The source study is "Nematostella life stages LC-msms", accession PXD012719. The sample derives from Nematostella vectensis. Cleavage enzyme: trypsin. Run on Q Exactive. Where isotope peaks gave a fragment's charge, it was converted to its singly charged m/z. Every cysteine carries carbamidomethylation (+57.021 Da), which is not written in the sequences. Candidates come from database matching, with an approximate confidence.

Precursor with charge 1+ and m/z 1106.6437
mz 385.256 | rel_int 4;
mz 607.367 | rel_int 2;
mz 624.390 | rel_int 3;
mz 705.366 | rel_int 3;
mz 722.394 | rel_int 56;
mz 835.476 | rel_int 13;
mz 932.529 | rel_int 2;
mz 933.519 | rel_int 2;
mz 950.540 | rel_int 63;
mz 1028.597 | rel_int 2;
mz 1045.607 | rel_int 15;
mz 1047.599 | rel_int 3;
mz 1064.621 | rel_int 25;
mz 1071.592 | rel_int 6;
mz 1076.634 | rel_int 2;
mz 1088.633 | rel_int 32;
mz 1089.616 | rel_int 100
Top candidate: RHISLDIPR
Reliability: 0.99
Molecular formula: C48H83N17O13
Cleavages seen: 5 of 8
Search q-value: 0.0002
Protein: Vitellogenin (NEMVEDRAFT_v1g205229, A7S177)
Residues: 1050-1058
Protein's organism: Nematostella vectensis
Precursor neutral mass: 1105.636 Da
Order not fixed by the main ion series: H2-L5
Peak annotations: 385.256 y3; 607.367 b5; 705.366 b6-NH3; 722.394 b6; 835.476 b7; 932.529 b8; 933.519 y8-NH3; 950.540 y8; 1088.633 precursor-H2O; 1089.616 precursor-NH3